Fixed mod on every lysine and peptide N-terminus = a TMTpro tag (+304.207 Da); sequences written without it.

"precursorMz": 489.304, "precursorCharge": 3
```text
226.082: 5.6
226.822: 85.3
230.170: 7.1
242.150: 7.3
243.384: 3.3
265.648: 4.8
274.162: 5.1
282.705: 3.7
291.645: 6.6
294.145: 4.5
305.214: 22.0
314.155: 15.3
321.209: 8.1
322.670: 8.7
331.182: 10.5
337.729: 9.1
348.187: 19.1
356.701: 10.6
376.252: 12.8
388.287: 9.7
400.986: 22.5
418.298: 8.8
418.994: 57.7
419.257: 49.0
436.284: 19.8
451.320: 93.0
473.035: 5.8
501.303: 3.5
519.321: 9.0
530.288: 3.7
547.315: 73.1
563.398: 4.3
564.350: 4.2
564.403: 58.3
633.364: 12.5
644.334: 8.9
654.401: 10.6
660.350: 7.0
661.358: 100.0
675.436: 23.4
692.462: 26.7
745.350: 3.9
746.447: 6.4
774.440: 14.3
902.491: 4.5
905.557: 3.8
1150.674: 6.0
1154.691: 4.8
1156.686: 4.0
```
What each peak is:
y1 +K 451.320
y2 +L 564.403
y2 2+ 282.705
y3 +Q 692.462
b1 +N 419.257
b2 +Q 547.315
b3 +N 661.358
b4 +I 774.440
y3-NH3 675.436
b2-NH3 530.288
b3-NH3 644.334
a2 519.321
a3 633.364
a4 746.447
internal-IQ 242.150
whole tag 305.214
Proposed peptides:
- NQNIQLK 99%
Mods: only the fixed ones; Calculated monoisotopic mass: 1464.8910 Da; Cleavages seen: 6 of 6; Measured neutral mass: 1464.890 Da; Residues whose order the peaks leave open: none

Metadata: Source organism: Bdellovibrio bacteriovorus HD100. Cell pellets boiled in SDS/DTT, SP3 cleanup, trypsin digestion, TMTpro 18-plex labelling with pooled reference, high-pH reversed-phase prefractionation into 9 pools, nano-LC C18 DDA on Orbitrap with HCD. Sample details: strain: HD100 and K-12 MG1655; material: cell pellet; genotype: wild type; medium: Ca/HEPES buffer. Proteolysis was carried out with trypsin. For these measurements the instrument was Orbitrap Fusion Lumos.